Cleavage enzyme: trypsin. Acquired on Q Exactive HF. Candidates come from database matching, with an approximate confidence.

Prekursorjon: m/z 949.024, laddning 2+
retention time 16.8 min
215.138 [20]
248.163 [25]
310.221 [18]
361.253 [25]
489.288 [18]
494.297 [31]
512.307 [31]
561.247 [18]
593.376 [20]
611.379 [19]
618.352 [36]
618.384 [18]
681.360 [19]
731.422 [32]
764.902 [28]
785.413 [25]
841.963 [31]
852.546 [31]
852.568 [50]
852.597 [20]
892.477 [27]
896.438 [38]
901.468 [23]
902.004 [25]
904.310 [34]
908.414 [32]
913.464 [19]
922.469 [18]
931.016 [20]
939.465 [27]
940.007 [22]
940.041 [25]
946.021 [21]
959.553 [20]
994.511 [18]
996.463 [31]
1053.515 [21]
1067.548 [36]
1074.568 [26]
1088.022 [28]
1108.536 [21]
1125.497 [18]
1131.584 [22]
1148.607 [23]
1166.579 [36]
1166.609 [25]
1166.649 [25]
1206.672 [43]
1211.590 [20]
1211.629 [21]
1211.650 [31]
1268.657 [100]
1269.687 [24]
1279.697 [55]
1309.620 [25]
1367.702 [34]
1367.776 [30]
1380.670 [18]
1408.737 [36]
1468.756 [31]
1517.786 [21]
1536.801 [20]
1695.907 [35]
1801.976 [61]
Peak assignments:
ion	m/z
b2	215.138
y2	248.163
b5-H2O	512.307
b6-H2O	611.379
y5	618.352
y6	731.422
y14++	785.413
y15++	841.963
y16++	892.477
parent-H2O++	940.007
y8	959.553
b10	1067.548
y9	1074.568
b11-H2O	1148.607
b11	1166.609
y10	1211.629
y11	1268.657
b12	1279.697
y12	1367.702
b13	1408.737
y13	1468.756
b14	1536.801
Assignment: LTLTTVGHDEVIEQITK
Confidence in the match: near certain
PTMs: none; Matched intensity: 39%; Bond coverage: 15 of 16; Precursor neutral mass: 1896.033 Da; Order not fixed by the main ion series: T16-K17